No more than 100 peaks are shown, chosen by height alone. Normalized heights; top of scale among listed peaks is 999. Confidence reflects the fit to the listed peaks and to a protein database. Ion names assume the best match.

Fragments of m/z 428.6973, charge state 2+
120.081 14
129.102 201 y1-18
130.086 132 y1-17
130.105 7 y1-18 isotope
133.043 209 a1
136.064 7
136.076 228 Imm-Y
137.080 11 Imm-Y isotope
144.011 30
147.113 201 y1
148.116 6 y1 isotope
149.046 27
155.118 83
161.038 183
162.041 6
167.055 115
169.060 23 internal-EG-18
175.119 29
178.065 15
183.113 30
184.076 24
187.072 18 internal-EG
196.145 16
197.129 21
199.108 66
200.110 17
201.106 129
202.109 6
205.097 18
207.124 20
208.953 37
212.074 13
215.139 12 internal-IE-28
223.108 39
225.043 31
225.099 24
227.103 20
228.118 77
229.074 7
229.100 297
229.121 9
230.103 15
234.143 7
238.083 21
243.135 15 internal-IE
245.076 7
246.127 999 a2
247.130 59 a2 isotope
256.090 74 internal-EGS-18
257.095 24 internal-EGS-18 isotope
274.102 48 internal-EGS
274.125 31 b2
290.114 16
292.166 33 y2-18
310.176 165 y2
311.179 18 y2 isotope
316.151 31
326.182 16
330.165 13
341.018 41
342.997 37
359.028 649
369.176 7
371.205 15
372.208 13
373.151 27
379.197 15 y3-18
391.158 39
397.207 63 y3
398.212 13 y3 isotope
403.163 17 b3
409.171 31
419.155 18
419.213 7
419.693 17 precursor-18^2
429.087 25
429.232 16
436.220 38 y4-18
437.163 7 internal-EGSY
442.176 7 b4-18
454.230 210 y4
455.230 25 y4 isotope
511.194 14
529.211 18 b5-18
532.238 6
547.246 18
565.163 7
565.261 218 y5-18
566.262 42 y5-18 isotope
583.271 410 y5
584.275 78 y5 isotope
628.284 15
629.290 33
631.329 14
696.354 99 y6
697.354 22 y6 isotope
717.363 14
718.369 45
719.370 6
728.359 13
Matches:
1. C[+57.0215]IEGSYK [99%]
Modified residues: carbamidomethylation on C1 | Chemical formula: C36H57N9O13S | Calculated mass: 855.3797 Da | Error: +0.5 ppm | Neutral mass: 855.380 Da | Residues the ladder does not order: none

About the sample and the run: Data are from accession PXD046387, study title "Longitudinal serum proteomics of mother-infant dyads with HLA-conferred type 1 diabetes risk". The sample originates from Homo sapiens. The sample: material: serum; clinical group: HLA-conferred type 1 diabetes risk. Proteins were subjected to digestion with trypsin. Instrument = Q Exactive HF; fragmentation = HCD.